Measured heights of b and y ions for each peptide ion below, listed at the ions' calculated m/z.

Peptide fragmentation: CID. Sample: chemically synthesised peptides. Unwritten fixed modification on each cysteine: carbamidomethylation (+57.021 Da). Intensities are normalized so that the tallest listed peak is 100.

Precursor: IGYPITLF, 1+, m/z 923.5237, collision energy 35
810.440 2.4 "y7"
758.445 100.0 "b7"
753.418 14.3 "y6"
645.361 38.2 "b6"
590.355 68.5 "y5"
544.313 18.4 "b5"
493.302 0.2 "y4"
431.229 6.4 "b4"
380.218 1.4 "y3"
334.176 0.2 "b3"
279.170 0.1 "y2"

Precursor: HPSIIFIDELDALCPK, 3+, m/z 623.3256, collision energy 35
1464.773 0.1 "b13"
1351.689 1.9 "b12"
1280.652 0.1 "b11"
1173.582 0.1 "y10"
1060.498 1.6 "y9"
1052.541 7.8 "b9"
945.471 1.7 "y8"
923.499 2.1 "b8"
861.432 3.8 "b15²⁺"
817.429 4.9 "y14²⁺"
816.428 6.1 "y7"
812.906 29.3 "b14²⁺"
808.472 7.0 "b7"
732.890 100.0 "b13²⁺"
703.344 23.8 "y6"
695.388 4.4 "b6"
676.348 37.8 "b12²⁺"
640.830 8.2 "b11²⁺"
588.317 15.3 "y5"
587.295 8.2 "y10²⁺"
583.316 25.4 "b10²⁺"
548.319 6.7 "b5"
530.753 4.1 "y9²⁺"
526.774 9.4 "b9²⁺"
517.280 13.8 "y4"
473.239 5.3 "y8²⁺"
462.253 2.8 "b8²⁺"
435.235 1.9 "b4"
408.718 2.5 "y7²⁺"
404.196 53.8 "y3"
352.176 0.3 "y6²⁺"
348.197 2.3 "b6²⁺"
322.151 1.5 "b3"
259.144 0.7 "y4²⁺"
244.166 6.8 "y2"
235.119 2.3 "b2"
218.121 0.2 "b4²⁺"

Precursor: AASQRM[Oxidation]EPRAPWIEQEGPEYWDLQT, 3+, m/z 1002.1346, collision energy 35
1961.892 0.2 "y16"
1890.854 1.0 "y15"
1793.802 0.1 "y14"
1639.801 0.3 "b14"
1607.722 2.5 "y13"
1510.758 0.1 "b13"
1494.638 5.1 "y12"
1443.169 4.2 "b24²⁺"
1431.661 0.8 "y23²⁺"
1379.140 100.0 "b23²⁺"
1365.596 5.0 "y11"
1322.598 60.7 "b22²⁺"
1265.084 58.1 "b21²⁺"
1246.065 0.3 "y20²⁺"
1237.537 5.8 "y10"
1211.595 0.3 "b11"
1172.548 62.5 "y19²⁺"
1172.045 62.5 "b20²⁺"
1114.542 0.3 "b10"
1108.495 21.1 "y9"
1108.026 3.9 "y18²⁺"
1090.513 45.8 "b19²⁺"
1059.500 0.8 "y17²⁺"
1051.473 6.5 "y8"
1025.992 1.4 "b18²⁺"
977.465 24.4 "b17²⁺"
954.420 1.4 "y7"
948.955 84.6 "b16²⁺"
887.404 0.8 "b8"
884.433 30.7 "b15²⁺"
825.378 3.5 "y6"
820.404 15.4 "b14²⁺"
790.351 9.2 "b7"
755.883 44.7 "b13²⁺"
699.341 15.6 "b12²⁺"
662.314 4.4 "y5"
661.309 0.8 "b6"
606.301 0.8 "b11²⁺"
557.775 6.8 "b10²⁺"
522.256 2.9 "b9²⁺"
514.273 0.8 "b5"
476.235 0.8 "y4"
444.206 0.1 "b8²⁺"
361.208 1.1 "y3"
358.172 0.4 "b4"

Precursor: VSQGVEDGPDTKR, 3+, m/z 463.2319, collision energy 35
1085.475 0.1 "b11"
1073.522 0.1 "y10"
1016.501 0.1 "y9"
984.427 0.2 "b10"
917.432 0.4 "y8"
788.390 0.6 "y7"
772.347 0.2 "b8"
715.326 4.0 "b7"
673.363 4.7 "y6"
644.810 98.9 "y12²⁺"
616.341 1.9 "y5"
607.288 0.3 "b12²⁺"
601.294 100.0 "y11²⁺"
537.265 59.2 "y10²⁺"
519.289 0.5 "y4"
508.754 8.9 "y9²⁺"
471.256 1.4 "b5"
459.220 0.1 "y8²⁺"
404.262 2.1 "y3"
372.188 1.8 "b4"
337.185 36.0 "y6²⁺"
315.166 2.0 "b3"
308.674 1.2 "y5²⁺"
303.214 0.4 "y2"
260.148 0.1 "y4²⁺"
202.634 1.0 "y3²⁺"
187.108 12.7 "b2"
175.119 0.7 "y1"
152.111 0.1 "y2²⁺"

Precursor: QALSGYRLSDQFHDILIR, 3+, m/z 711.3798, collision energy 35
1366.675 1.8 "b12"
1356.727 0.2 "y11"
1243.643 0.9 "y10"
1219.607 1.8 "b11"
1156.611 2.5 "y9"
1091.548 12.3 "b10"
1041.584 14.1 "y8"
1002.537 14.7 "y17²⁺"
979.510 7.7 "b17²⁺"
976.521 2.2 "b9"
967.018 100.0 "y16²⁺"
922.968 5.4 "b16²⁺"
913.525 12.1 "y7"
910.476 71.3 "y15²⁺"
889.489 0.7 "b8"
866.960 37.3 "y14²⁺"
838.449 9.4 "y13²⁺"
809.884 8.5 "b14²⁺"
776.405 1.8 "b7"
766.457 25.7 "y6"
756.918 5.3 "y12²⁺"
752.371 8.0 "b13²⁺"
683.841 6.7 "b12²⁺"
678.867 9.9 "y11²⁺"
629.398 41.9 "y5"
622.325 4.7 "y10²⁺"
620.304 3.7 "b6"
610.307 4.6 "b11²⁺"
578.809 9.2 "y9²⁺"
546.278 2.9 "b10²⁺"
521.296 38.4 "y8²⁺"
514.371 38.6 "y4"
488.764 2.0 "b9²⁺"
457.266 9.4 "y7²⁺"
457.241 9.4 "b5"
445.248 1.1 "b8²⁺"
401.287 7.5 "y3"
383.732 19.4 "y6²⁺"
315.203 0.2 "y5²⁺"
313.187 3.9 "b3"
288.203 1.7 "y2"
201.147 0.1 "y3²⁺"
200.103 0.2 "b2"

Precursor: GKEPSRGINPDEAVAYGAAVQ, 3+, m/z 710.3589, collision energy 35
1474.717 0.1 "y15"
1450.729 0.1 "b14"
1351.660 0.1 "b13"
1304.612 0.1 "y13"
1280.623 0.3 "b12"
1190.569 0.2 "y12"
1151.580 0.1 "b11"
1093.516 0.1 "y11"
992.000 100.0 "b20²⁺"
978.489 1.0 "y10"
972.477 0.3 "y19²⁺"
942.466 38.1 "b19²⁺"
939.501 0.2 "b9"
907.955 2.4 "y18²⁺"
906.947 8.0 "b18²⁺"
871.429 1.2 "b17²⁺"
859.429 0.1 "y17²⁺"
849.446 0.2 "y9"
842.918 5.6 "b16²⁺"
825.458 0.3 "b8"
778.409 0.4 "y8"
761.386 4.1 "b15²⁺"
725.868 2.7 "b14²⁺"
679.341 1.2 "y7"
676.334 0.7 "b13²⁺"
608.304 1.1 "y6"
576.294 0.5 "b11²⁺"
518.780 0.1 "b10²⁺"
499.251 0.1 "b5"
470.254 0.9 "b9²⁺"
445.241 0.7 "y5"
413.233 0.3 "b8²⁺"
388.219 0.1 "y4"
317.182 0.4 "y3"
315.166 0.2 "b3"
246.145 1.7 "y2"

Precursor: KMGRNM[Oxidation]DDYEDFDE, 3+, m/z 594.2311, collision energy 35
964.398 0.2 "b8"
932.316 0.2 "y7"
849.371 0.1 "b7"
826.796 1.0 "y13²⁺"
817.317 100.0 "b13²⁺"
817.289 100.0 "y6"
759.803 58.2 "b12²⁺"
734.344 0.5 "b6"
686.269 15.7 "b11²⁺"
654.225 0.5 "y5"
628.755 10.2 "b10²⁺"
564.234 2.2 "b9²⁺"
525.183 2.1 "y4"
482.702 1.2 "b8²⁺"
473.265 0.3 "b4"
425.189 0.5 "b7²⁺"
410.156 1.3 "y3"
317.164 0.1 "b3"
294.158 0.1 "b5²⁺"
263.087 8.9 "y2"
260.143 0.1 "b2"
237.136 0.1 "b4²⁺"

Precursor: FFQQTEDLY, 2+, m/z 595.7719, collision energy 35
1043.468 0.8 "y8"
1009.463 100.0 "b8"
896.400 30.8 "y7"
896.378 30.8 "b7"
781.352 32.1 "b6"
768.341 11.3 "y6"
652.309 16.7 "b5"
640.282 17.1 "y5"
551.261 33.6 "b4"
539.235 44.2 "y4"
423.203 8.4 "b3"
410.192 17.2 "y3"
295.165 10.0 "y2"
295.144 10.0 "b2"
182.081 31.0 "y1"

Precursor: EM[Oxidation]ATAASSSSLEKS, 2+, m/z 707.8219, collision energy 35
1309.594 0.1 "b13"
1181.499 23.4 "b12"
1138.559 25.1 "y12"
1067.521 27.1 "y11"
1052.456 6.9 "b11"
966.474 60.2 "y10"
939.372 1.6 "b10"
895.437 100.0 "y9"
852.340 3.0 "b9"
824.400 92.8 "y8"
765.308 3.7 "b8"
737.368 42.4 "y7"
678.276 10.6 "b7"
655.301 19.1 "b13²⁺"
650.336 36.9 "y6"
643.301 8.3 "y13²⁺"
591.244 14.2 "b6"
569.783 7.5 "y12²⁺"
563.304 23.1 "y5"
534.264 1.8 "y11²⁺"
520.207 7.2 "b5"
476.271 10.3 "y4"
449.170 4.3 "b4"
448.222 0.2 "y9²⁺"
412.703 0.7 "y8²⁺"
369.187 0.2 "y7²⁺"
363.187 11.7 "y3"
348.122 4.0 "b3"
277.085 5.0 "b2"
234.145 10.4 "y2"

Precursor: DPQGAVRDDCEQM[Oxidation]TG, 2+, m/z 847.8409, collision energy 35
1518.595 0.8 "b13"
1482.595 0.7 "y13"
1371.559 34.7 "b12"
1354.536 16.6 "y12"
1297.515 4.5 "y11"
1243.501 31.8 "b11"
1226.478 16.9 "y10"
1127.409 32.9 "y9"
1114.458 17.9 "b10"
971.308 8.8 "y8"
954.428 22.8 "b9"
856.281 1.0 "y7"
810.325 91.6 "b14²⁺"
790.327 25.1 "y14²⁺"
759.801 100.0 "b13²⁺"
741.801 28.6 "y13²⁺"
741.254 28.6 "y6"
724.374 28.3 "b7"
686.283 21.0 "b12²⁺"
677.772 5.1 "y12²⁺"
649.261 1.4 "y11²⁺"
622.254 2.4 "b11²⁺"
581.224 2.8 "y5"
568.273 20.9 "b6"
564.208 1.2 "y9²⁺"
557.733 0.6 "b10²⁺"
477.717 0.3 "b9²⁺"
469.204 10.5 "b5"
452.181 7.1 "y4"
398.167 2.1 "b4"
341.146 2.1 "b3"
324.122 7.1 "y3"

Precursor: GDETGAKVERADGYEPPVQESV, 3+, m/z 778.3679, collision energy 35
1675.756 0.1 "b16"
1578.703 0.2 "b15"
1290.585 0.5 "y12"
1286.597 0.2 "b13"
1229.576 0.5 "b12"
1219.548 0.2 "y11"
1138.537 0.1 "y21²⁺"
1114.549 0.8 "b11"
1108.509 7.2 "b21²⁺"
1104.521 0.4 "y10"
1064.993 51.3 "b20²⁺"
1047.499 0.3 "y9"
1043.512 1.1 "b10"
1016.503 2.4 "y19²⁺"
1000.471 45.0 "b19²⁺"
965.979 2.6 "y18²⁺"
937.468 12.0 "y17²⁺"
936.442 69.0 "b18²⁺"
901.950 1.1 "y16²⁺"
887.411 2.2 "b9"
886.908 1.7 "b17²⁺"
884.436 2.1 "y8"
838.382 6.4 "b16²⁺"
837.902 0.6 "y15²⁺"
789.855 100.0 "b15²⁺"
788.368 1.0 "y14²⁺"
755.393 61.3 "y7"
725.334 10.3 "b14²⁺"
659.299 1.5 "b7"
658.341 3.8 "y6"
643.802 2.1 "b13²⁺"
615.291 7.2 "b12²⁺"
561.288 0.6 "y5"
557.778 1.6 "b11²⁺"
531.205 1.2 "b6"
522.259 1.4 "b10²⁺"
462.219 5.0 "y4"
460.167 0.7 "b5"
444.209 4.9 "b9²⁺"
403.146 0.5 "b4"
334.161 1.7 "y3"
330.153 0.4 "b7²⁺"
302.098 0.3 "b3"